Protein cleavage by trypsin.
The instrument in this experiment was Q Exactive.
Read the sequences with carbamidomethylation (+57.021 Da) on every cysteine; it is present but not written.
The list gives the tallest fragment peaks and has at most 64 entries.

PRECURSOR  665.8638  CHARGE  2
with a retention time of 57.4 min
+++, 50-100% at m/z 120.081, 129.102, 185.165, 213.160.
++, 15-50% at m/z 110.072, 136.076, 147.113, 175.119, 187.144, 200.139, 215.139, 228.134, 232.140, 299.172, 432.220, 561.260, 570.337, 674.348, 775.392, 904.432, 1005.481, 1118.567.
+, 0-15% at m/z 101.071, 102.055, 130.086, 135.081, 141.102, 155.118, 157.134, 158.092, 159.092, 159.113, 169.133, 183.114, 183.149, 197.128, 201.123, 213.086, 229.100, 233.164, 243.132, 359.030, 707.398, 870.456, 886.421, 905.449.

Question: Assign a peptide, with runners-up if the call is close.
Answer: {"LVLTETLEAEGR": "99%"}

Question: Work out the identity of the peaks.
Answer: 175.119 [y1] | 232.140 [y2] | 432.220 [y4] | 561.260 [y5] | 674.348 [y6] | 775.392 [y7] | 904.432 [y8] | 1005.481 [y9] | 1118.567 [y10] | 213.160 [b2] | 158.092 [y1-NH3] | 886.421 [y8-H2O] | 185.165 [a2] | 187.144 [LT-CO internal] | 197.128 [LT-H2O internal] | 215.139 [LT internal] | 243.132 [LE internal] | 102.055 [imm. E]

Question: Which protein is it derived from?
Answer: Callose synthase 9 (CALS9, Q9SFU6), residues 887 to 898; number of other genes with the same peptide: 2.

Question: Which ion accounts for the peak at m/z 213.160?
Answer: It is b2 at m/z 213.160: the first 2 residues (LV), charge 1+.